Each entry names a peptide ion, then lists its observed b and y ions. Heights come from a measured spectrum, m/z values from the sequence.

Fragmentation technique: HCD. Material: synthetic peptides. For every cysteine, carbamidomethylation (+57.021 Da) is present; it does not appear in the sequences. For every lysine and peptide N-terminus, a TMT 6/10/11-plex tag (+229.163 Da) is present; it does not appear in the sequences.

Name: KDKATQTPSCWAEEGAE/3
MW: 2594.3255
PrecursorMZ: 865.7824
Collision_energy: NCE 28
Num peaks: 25
148.060 85 y1+
219.098 51 y2+
276.119 28 y3+
294.218 3 b1++
351.731 33 b2++
405.162 44 y4+
530.360 8 b3++
534.204 18 y5+
565.879 13 b4++
587.428 3 b1+
605.241 13 y6+
616.403 10 b5++
680.432 54 b6++
702.455 15 b2+
730.956 100 b7++
791.321 5 y7+
822.998 33 b9++
903.013 56 b10++
996.053 62 b11++
1031.572 85 b12++
1096.093 72 b13++
1135.436 10 y10+
1160.614 38 b14++
1189.125 21 b15++
1224.643 5 b16++

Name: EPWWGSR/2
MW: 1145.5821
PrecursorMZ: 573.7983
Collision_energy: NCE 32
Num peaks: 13
175.119 33 y1+
262.151 2 y2+
319.172 6 y3+
359.213 100 b1+
394.696 4 y6++
456.266 6 b2+
505.252 6 y4+
642.345 29 b3+
691.331 4 y5+
788.384 80 y6+
828.424 14 b4+
885.446 10 b5+
972.478 9 b6+

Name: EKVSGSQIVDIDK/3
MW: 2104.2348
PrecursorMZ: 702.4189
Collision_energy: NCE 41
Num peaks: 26
358.739 9 b2++
359.213 8 b1+
360.210 1 y4++
376.276 82 y1+
408.273 8 b3++
451.789 10 b4++
480.300 12 b5++
491.303 31 y2+
523.816 32 b6++
587.845 100 b7++
604.387 31 y3+
644.387 20 b8++
693.922 5 b9++
716.471 6 b2+
719.414 31 y4+
751.435 19 b10++
815.539 4 b3+
818.482 21 y5+
865.490 2 b12++
902.571 2 b4+
931.566 7 y6+
959.593 3 b5+
1046.625 5 b6+
1174.683 6 b7+
1287.767 1 b8+
1290.710 1 y10+

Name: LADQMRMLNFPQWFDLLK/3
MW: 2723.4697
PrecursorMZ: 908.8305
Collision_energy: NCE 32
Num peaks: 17
343.254 33 b1+
376.276 100 y1+
489.360 50 y2+
529.318 67 b3+
602.444 67 y3+
651.847 33 b9++
711.903 17 y9++
725.381 33 b10++
837.937 50 b12++
864.539 50 y5+
930.976 17 b13++
1004.510 17 b14++
1050.619 33 y6+
1062.024 50 b15++
1118.566 17 b16++
1275.730 33 y8+
1449.754 17 b10+

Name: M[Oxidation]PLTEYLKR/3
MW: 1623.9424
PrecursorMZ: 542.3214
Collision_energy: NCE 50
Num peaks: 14
175.119 100 y1+
266.692 3 y2++
323.234 2 y3++
377.206 32 b1+
404.766 21 y4++
469.287 9 y5++
519.811 6 y6++
532.377 4 y2+
624.879 20 y8++
645.461 5 y3+
808.524 8 y4+
937.567 7 y5+
1038.615 13 y6+
1151.699 4 y7+

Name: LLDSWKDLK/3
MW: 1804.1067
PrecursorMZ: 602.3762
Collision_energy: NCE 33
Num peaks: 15
343.254 16 b1+
376.276 11 y1+
456.338 7 b2+
481.326 5 y4++
489.360 31 y2+
571.365 49 b3+
574.366 13 y5++
601.371 9 b6++
604.387 7 y3+
617.882 100 y6++
658.397 4 b4+
658.884 41 b7++
675.395 14 y7++
715.426 4 b8++
731.937 20 y8++

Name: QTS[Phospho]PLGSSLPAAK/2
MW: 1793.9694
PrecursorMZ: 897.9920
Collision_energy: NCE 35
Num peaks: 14
358.229 40 b1+
376.276 44 y1+
447.313 20 y2+
459.276 15 b2+
518.350 3 y3+
615.403 100 y4+
728.487 12 y5+
815.519 8 y6+
836.412 2 b5+
902.551 6 y7+
959.572 17 y8+
1072.656 4 y9+
1169.709 18 y10+
1419.708 2 b12+

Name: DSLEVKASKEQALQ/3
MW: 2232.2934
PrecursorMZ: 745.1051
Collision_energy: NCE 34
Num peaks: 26
147.076 68 y1+
260.160 26 y2+
345.197 100 b1+
432.229 36 b2+
459.256 2 y4+
545.313 30 b3+
565.845 53 b6++
601.363 28 b7++
644.879 11 b8++
674.356 64 b4+
730.945 19 y9++
773.424 34 b5+
780.480 26 y10++
823.508 6 b9++
845.001 9 y11++
888.030 11 b10++
901.543 11 y12++
945.059 21 y13++
945.557 26 y6+
952.059 28 b11++
987.577 13 b12++
1032.589 13 y7+
1044.119 9 b13++
1103.626 15 y8+
1130.682 4 b6+
1201.719 4 b7+

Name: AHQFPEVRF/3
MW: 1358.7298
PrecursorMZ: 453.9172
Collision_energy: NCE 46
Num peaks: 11
166.086 1 y1+
219.637 15 b2++
283.666 6 b3++
301.207 100 b1+
322.187 4 y2+
421.256 22 y3+
438.266 65 b2+
550.298 9 y4+
566.325 6 b3+
647.351 16 y5+
794.420 1 y6+

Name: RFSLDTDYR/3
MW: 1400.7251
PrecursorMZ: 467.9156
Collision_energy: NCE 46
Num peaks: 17
175.119 46 y1+
193.639 12 b1++
267.173 5 b2++
310.690 7 b3++
338.182 100 y2+
367.232 3 b4++
386.271 3 b1+
424.745 27 b5++
453.209 3 y3+
475.269 1 b6++
532.782 3 b7++
554.257 5 y4+
620.372 3 b3+
669.284 4 y5+
733.456 1 b4+
848.483 3 b5+
869.400 1 y7+

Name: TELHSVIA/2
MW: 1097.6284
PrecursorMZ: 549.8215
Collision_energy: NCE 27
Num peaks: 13
203.139 8 y2+
302.207 1 y3+
355.705 25 b4++
389.239 1 y4+
399.221 96 b5++
448.756 100 b6++
460.260 6 b2+
505.298 67 b7++
526.298 1 y5+
573.345 9 b3+
710.403 9 b4+
797.435 5 b5+
896.504 4 b6+

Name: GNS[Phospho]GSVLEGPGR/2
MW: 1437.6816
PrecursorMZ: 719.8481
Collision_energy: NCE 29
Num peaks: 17
175.119 19 y1+
232.140 2 y2+
287.192 11 b1+
329.193 8 y3+
386.215 100 y4+
401.235 12 b2+
515.257 2 y5+
568.233 5 b3+
628.341 16 y6+
712.286 7 b5+
727.410 8 y7+
811.355 4 b6+
814.442 5 y8+
871.463 42 y9+
924.439 11 b7+
1053.482 19 b8+
1110.503 5 b9+

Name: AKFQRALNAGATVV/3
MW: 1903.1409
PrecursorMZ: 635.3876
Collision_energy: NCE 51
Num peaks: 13
301.207 55 b1+
329.736 23 b2++
403.270 19 b3++
467.300 45 b4++
517.298 9 y6+
545.350 31 b5++
580.869 11 b6++
637.411 27 b7++
658.465 19 b2+
694.432 100 b8++
729.951 27 b9++
758.462 56 b10++
933.592 11 b4+